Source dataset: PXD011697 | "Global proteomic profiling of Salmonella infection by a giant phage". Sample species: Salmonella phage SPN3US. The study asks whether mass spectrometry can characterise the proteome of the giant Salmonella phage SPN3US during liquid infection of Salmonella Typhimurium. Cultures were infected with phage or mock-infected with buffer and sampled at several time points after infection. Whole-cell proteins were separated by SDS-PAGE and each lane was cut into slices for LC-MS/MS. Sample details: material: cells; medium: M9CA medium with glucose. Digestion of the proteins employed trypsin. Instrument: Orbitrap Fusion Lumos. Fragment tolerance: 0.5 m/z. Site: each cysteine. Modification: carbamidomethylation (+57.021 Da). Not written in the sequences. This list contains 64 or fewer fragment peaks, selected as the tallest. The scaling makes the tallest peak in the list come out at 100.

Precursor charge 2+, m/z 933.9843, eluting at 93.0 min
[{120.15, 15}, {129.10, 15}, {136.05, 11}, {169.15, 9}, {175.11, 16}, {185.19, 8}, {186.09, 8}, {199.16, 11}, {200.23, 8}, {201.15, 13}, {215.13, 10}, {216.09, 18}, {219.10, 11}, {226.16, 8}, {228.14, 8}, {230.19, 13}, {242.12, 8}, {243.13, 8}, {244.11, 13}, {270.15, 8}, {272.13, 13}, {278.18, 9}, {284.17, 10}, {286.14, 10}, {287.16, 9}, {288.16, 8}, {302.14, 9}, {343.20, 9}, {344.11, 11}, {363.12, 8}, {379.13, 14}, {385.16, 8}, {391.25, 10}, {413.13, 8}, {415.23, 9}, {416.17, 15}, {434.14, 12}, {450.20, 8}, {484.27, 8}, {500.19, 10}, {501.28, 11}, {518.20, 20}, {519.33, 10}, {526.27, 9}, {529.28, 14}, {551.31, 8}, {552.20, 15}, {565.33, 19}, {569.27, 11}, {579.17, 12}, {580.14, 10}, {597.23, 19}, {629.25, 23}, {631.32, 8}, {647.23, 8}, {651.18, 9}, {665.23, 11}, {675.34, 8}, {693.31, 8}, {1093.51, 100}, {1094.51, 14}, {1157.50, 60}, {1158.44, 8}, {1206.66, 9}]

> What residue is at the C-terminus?
The residue is arginine (R).

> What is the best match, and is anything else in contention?
AFTNYLPGFNIPM[Oxidation]LPR
Confidence in the match: 0.99

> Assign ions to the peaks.
120.15 [Imm-F], 136.05 [Imm-Y], 175.11 [y1+], 201.15 [b2-H2O+], 219.10 [b2+], 272.13 [y2+], 302.14 [b3-H2O+], 385.16 [y3+], 416.17 [b4-H2O+], 434.14 [b4+], 569.27 [a5+], 579.17 [b5-H2O+], 597.23 [b5+], 629.25 [y5+], 693.31 [b6-NH3+], 1157.50 [y10+], 1158.44 [y10+ isotope]

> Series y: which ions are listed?
y1, y2, y3, y5 and y10.